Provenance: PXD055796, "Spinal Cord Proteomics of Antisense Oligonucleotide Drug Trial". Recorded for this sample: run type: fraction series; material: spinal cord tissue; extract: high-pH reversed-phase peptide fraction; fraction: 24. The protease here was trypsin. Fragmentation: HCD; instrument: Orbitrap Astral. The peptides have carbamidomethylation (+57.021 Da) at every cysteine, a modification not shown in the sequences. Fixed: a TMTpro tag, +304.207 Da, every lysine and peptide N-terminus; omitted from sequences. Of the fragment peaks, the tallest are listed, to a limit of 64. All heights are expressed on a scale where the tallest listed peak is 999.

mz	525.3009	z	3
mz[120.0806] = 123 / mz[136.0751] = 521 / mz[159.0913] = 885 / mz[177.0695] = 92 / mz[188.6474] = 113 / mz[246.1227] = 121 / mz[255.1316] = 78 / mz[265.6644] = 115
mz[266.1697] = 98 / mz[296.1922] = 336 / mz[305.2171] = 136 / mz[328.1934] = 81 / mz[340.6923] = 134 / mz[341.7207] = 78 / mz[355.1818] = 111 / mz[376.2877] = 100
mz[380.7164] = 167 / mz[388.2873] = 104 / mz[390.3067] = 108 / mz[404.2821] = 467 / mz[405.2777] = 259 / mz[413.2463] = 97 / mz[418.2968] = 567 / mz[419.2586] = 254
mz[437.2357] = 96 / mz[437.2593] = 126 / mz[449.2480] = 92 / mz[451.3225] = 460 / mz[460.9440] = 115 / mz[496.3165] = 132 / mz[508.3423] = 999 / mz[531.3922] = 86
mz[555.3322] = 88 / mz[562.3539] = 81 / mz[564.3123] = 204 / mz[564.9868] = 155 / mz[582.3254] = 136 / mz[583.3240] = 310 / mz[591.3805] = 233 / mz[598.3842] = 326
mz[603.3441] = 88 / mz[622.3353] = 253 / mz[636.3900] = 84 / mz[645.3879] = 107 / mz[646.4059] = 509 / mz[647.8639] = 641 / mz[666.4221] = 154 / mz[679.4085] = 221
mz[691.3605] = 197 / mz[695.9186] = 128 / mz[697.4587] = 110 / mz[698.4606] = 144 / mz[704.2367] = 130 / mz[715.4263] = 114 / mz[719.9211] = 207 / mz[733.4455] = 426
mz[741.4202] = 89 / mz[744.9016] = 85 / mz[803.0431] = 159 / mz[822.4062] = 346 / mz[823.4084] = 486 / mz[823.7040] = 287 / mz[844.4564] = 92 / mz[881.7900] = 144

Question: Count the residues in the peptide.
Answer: Residue count: 8.

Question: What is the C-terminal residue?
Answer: Lysine [K].

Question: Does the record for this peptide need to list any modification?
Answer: Yes, record oxidation on M6.

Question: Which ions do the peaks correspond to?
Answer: {"451.3225": "y1 +K", "508.3423": "y2 +G", "328.1934": "y3++ +M[Oxidation]", "418.2968": "b1 +L", "531.3922": "b2 +I", "646.4059": "b3 +D", "733.4455": "b4 +S", "591.3805": "y3-CH4SO", "296.1922": "y3-CH4SO++", "715.4263": "b4-H2O", "390.3067": "a1", "159.0913": "imm W", "305.2171": "cleaved tag"}

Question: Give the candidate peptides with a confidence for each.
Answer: LIDSWM[Oxidation]GK
Confidence in the match: 0.99

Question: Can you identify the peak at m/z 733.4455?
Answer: That's b4 at m/z 733.4455, in other words the first 4 residues (LIDS), charge 1+.

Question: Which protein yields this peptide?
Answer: ATP-dependent DNA helicase Q1 (RECQL, P46063), residues 515 to 522.

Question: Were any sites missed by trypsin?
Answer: No, none.